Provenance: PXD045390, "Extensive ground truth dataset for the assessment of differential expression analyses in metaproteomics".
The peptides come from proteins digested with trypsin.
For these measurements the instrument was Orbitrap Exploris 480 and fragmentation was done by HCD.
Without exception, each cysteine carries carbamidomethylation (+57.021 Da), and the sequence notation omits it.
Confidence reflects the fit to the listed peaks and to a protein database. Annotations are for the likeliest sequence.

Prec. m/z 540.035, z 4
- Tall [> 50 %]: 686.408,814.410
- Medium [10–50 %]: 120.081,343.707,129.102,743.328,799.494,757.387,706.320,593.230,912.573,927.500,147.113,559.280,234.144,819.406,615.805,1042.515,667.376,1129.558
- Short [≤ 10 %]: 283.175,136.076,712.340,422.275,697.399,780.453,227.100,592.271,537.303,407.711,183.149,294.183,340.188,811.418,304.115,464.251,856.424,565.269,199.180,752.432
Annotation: y1 +K = 147.11 | y2 +F = 294.18 | y3 +K = 422.28 | y4 +D = 537.30 | y6 +GY = 757.39 | y7 +G = 814.41 | y7^2 = 407.71 | y8 +L = 927.50 | y8^2 = 464.25 | y9 +D = 1042.52 | y10 +S = 1129.56 | y10^2 = 565.27 | y11^2 +T = 615.81 | b8 = 780.45 | y1-H2O = 129.10 | a2 = 183.15 | int PGK = 283.18 | int TSD = 304.12 | immonium F = 120.08 | immonium Y = 136.08
Assignment: LPGKLEAAFTSDLGGYDKFK
Assignment confidence: confident
Competing matches: none
PTMs: none
Elemental formula: C100H153N23O30
Intensity explained: 47%
Bonds covered: 11 of 19
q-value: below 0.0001
Observed mass: 2156.111 Da
Probably co-isolated: NPDEHIILPEIISK (3+, m/z 539.97): y2 = 234.14 | b5 = 593.23 | y6 = 686.41 | b6 = 706.32 | y7 = 799.49 | y8 = 912.57